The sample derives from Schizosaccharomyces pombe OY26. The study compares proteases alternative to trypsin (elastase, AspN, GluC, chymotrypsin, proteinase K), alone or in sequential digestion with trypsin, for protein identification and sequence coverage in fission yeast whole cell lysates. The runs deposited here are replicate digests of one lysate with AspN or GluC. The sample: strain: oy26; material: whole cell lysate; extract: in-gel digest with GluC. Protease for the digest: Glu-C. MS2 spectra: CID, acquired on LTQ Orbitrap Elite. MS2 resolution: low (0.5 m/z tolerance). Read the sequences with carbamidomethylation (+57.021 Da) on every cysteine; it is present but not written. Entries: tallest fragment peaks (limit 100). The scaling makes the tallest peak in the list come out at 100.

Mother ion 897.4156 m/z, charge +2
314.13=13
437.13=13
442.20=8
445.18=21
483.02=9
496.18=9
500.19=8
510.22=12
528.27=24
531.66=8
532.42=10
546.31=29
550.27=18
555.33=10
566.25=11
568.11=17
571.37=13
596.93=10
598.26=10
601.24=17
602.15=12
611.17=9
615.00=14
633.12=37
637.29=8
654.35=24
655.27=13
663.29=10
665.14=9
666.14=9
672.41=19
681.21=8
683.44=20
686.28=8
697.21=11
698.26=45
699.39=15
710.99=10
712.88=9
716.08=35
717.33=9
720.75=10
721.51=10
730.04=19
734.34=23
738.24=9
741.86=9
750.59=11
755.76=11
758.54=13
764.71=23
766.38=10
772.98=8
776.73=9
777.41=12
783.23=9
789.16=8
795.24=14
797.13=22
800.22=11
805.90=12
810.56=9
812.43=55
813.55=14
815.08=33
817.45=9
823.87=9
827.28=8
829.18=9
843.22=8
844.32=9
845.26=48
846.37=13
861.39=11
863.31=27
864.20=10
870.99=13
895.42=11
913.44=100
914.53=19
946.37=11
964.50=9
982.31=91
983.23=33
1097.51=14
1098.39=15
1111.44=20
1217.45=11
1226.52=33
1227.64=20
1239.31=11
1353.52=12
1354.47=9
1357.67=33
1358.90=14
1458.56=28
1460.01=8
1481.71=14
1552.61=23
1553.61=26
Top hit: LQAKNQETPSEMTSTE
Confidence: 99%
Alternative assignments: nothing close
Elemental formula: C72H120N20O31S | Mass error: +1.0 ppm | Explained intensity: 38% | Cleavages seen: 11 of 15 | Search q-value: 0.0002 | From protein: Uncharacterized protein C663.15c (SPCC663.15c, O74521) | Location: 663-678 | Protein's organism: Schizosaccharomyces pombe | Neutral mass: 1792.817 Da | Order not fixed by the main ion series: L1-Q2, P9-S10, S14-E16
Identified fragments: 913.44 b8; 982.31 y9; 812.43 b7; 983.23 y9 isotope; 1226.52 b11; 1357.67 b12; 1458.56 b13; 1553.61 y14 isotope; 1552.61 y14; 683.44 b6; 1111.44 y10; 1227.64 b11 isotope; 914.53 b8 isotope; 568.11 y5; 1481.71 y13; 813.55 b7 isotope; 795.24 b7-NH3; 1097.51 b10; 437.13 y4; 1353.52 y12; 1239.31 y11; 895.42 b8-H2O; 697.21 y6; 555.33 b5; 1354.47 y12 isotope